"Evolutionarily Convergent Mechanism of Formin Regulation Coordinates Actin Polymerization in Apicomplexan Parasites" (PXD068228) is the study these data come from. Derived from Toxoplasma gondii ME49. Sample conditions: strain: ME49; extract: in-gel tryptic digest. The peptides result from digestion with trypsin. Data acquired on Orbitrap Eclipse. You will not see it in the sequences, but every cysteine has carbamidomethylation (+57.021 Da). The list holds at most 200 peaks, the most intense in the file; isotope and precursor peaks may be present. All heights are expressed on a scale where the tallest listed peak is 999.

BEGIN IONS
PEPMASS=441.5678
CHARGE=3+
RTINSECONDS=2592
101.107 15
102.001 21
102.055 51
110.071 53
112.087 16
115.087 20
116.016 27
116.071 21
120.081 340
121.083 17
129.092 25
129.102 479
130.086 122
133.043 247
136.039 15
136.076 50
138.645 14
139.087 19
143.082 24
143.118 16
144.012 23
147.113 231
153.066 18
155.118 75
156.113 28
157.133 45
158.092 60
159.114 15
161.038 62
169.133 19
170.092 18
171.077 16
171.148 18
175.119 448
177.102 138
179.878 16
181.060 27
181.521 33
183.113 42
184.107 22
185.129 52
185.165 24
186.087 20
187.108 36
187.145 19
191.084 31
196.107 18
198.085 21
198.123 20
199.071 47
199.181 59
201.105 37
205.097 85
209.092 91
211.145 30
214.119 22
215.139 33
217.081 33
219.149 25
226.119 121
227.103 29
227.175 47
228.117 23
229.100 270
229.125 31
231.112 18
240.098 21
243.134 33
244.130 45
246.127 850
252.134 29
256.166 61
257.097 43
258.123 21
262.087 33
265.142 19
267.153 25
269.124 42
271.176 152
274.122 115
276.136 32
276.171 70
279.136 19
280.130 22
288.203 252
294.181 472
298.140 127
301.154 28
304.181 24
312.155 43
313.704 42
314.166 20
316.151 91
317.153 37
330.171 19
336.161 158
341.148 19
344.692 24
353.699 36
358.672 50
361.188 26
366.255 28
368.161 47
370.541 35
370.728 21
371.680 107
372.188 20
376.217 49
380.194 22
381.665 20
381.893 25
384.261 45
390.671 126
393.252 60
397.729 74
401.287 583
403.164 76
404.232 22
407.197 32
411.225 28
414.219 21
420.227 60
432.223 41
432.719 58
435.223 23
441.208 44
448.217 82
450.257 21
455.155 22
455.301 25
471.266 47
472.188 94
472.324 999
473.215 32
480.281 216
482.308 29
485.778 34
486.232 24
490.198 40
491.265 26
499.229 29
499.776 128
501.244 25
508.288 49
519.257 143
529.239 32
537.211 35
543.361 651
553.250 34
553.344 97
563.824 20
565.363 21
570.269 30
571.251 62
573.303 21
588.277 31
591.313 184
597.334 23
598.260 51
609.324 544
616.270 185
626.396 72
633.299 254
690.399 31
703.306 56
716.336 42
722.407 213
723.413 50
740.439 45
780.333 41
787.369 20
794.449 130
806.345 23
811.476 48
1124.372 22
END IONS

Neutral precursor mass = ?
Taking the proton mass 1.00728 off the m/z and then multiplying by 3 gives 1321.682 Da.

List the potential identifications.
DKGFANM[Oxidation]AALIR
Probability correct: 98%

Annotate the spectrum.
101.107 = imm. K | 112.087 = imm. R-NH3 | 120.081 = imm. F | 121.083 = imm. F M+1 | 158.092 = y1-NH3+ | 175.119 = y1+ | 226.119 = b2-H2O+ | 227.103 = b2-NH3+ | 244.130 = b2+ | 256.166 = int AAL | 271.176 = y2-NH3+ | 276.136 = int GFA | 288.203 = y2+ | 301.154 = b3+ | 381.665 = b7-H2O++ | 384.261 = y3-NH3+ | 390.671 = b7++ | 401.287 = y3+ | 404.232 = int KGFA | 420.227 = a4+ | 448.217 = b4+ | 455.301 = y4-NH3+ | 472.324 = y4+ | 491.265 = a5+ | 501.244 = b5-H2O+ | 519.257 = b5+ | 543.361 = y5+ | 616.270 = b6-NH3+ | 626.396 = y6-CH4SO+ | 633.299 = b6+ | 690.399 = y6+ | 716.336 = b7-CH4SO+ | 740.439 = y7-CH4SO+ | 780.333 = b7+ | 787.369 = b8-CH4SO+ | 811.476 = y8-CH4SO+
Likely interfering peptide: CLESVFK [z=2] - 147.113 = y1+ | 274.122 = b2+ | 294.181 = y2+ | 393.252 = y3+ | 403.164 = b3+ | 480.281 = y4+ | 490.198 = b4+ | 609.324 = y5+ | 722.407 = y6+